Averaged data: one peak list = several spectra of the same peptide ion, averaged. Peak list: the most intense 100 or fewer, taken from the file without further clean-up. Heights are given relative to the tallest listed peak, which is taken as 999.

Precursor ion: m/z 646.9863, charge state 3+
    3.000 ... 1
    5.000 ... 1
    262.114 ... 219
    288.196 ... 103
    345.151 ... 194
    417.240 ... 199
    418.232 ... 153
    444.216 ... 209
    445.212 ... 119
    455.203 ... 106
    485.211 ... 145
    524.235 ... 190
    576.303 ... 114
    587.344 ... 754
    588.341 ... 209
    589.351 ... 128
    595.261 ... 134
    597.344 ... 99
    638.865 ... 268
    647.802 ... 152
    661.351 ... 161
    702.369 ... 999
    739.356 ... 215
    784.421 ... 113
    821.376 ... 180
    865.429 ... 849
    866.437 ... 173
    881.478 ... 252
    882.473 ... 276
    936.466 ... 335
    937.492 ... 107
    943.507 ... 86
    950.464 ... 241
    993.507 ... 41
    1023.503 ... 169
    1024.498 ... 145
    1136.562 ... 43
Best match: NFTVPEDLSAYDGIELR (99%)
Elemental formula: C86H131N21O30; Share of listed intensity explained: 66%; Stretches of unproven order: N1-F2, T3-V4, P5-D7, G13-I14, L16-R17
What each peak is:
y2 288.196
y3 417.240
y5 587.344
y6 702.369
y7 865.429
y8 936.466
y9 1023.503
y10 1136.562
y13++ 739.356
b2 262.114
b3-H2O 345.151
b4-H2O 444.216
int PEDL 455.203
b4-H2O isotope 445.212
y5 isotope 588.341
y5 2nd isotope 589.351
y7 isotope 866.437
y9 isotope 1024.498

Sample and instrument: Taxonomy: Zea mays. Frag. method: CID.